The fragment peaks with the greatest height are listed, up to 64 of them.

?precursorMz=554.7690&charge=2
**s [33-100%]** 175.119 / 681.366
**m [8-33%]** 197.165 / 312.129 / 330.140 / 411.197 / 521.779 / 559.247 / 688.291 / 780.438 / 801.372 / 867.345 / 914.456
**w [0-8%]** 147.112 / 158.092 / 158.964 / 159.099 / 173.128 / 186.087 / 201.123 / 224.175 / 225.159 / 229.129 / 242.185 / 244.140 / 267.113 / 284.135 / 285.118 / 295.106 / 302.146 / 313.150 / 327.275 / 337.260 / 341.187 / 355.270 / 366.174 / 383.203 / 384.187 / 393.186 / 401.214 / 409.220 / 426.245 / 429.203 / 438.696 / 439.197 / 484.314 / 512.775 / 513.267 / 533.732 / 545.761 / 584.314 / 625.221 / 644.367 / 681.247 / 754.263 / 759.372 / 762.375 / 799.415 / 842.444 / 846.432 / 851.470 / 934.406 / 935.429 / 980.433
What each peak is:
- 175.119: y1 +R
- 625.221: y5
- 754.263: y6 +E
- 867.345: y7 +L
- 980.433: y8 +L
- 242.185: b2 +KL
- 355.270: b3 +L
- 484.314: b4 +E
- 799.415: b7 +GEE
- 934.406: b8 +C[+31.9898]
- 158.092: y1-NH3
- 224.175: b2-H2O
- 225.159: b2-NH3
- 337.260: b3-H2O
- 327.275: a3
- 545.761: parent-H2O^2
Proposed peptides: {"KLLEGEEC[+31.9898]R": "90%"}
Mods: dioxidation on C8 | Chemical formula: C44H77N13O18S | Theoretical neutral mass: 1107.5230 Da | Cleavages seen: 6 of 8 | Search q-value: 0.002 | Neutral mass: 1107.523 Da | Order not fixed by the main ion series: G5-E7

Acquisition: Sample source (organism): Rattus norvegicus. Conditions of this sample: material: beta cell line (insulinoma cells); extract: anti-FLAG co-immunoprecipitate, on-bead tryptic digest. Digestion was done with trypsin. Spectra were acquired by HCD fragmentation; the instrument was Q Exactive.